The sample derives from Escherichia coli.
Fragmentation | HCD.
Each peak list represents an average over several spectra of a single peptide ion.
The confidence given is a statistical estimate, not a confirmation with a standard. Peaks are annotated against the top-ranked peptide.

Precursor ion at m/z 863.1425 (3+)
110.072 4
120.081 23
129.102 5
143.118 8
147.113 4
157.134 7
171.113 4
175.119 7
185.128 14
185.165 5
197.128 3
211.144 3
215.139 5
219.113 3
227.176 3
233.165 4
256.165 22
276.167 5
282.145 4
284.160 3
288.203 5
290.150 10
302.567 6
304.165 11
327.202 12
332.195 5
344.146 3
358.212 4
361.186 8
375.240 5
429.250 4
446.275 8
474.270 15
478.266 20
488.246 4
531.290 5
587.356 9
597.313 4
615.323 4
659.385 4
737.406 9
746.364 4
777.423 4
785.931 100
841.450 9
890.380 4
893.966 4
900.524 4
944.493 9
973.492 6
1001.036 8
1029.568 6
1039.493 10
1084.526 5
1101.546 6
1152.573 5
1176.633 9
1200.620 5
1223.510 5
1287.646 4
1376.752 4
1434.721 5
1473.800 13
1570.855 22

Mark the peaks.
175.119 y1 +R, 288.203 y2 +L, 531.290 y4 +NE, 659.385 y5 +K, 900.524 y7 +QL, 1029.568 y8 +E, 1176.633 y9 +F, 1376.752 y11 +SL, 1473.800 y12 +P, 737.406 y12++, 1570.855 y13 +P, 785.931 y13++, 893.966 y15++ +SE, 944.493 y16++ +T, 1001.036 y17++ +I, 185.128 b2 +AL, 256.165 b3 +A, 327.202 b4 +A, 474.270 b5 +F, 587.356 b6 +I, 777.423 y13-NH3++, 841.450 y14-H2O++, 157.134 a2, 446.275 a5, 197.128 internal-IT-H2O, 215.139 internal-IT, 219.113 internal-AF, 227.176 internal-II, 282.145 internal-PPS, 290.150 internal-AAF, 332.195 internal-AFI, 120.081 Imm-F

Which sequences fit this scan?
* ALAAFIITSEPPSLFEQLKNELR [99%]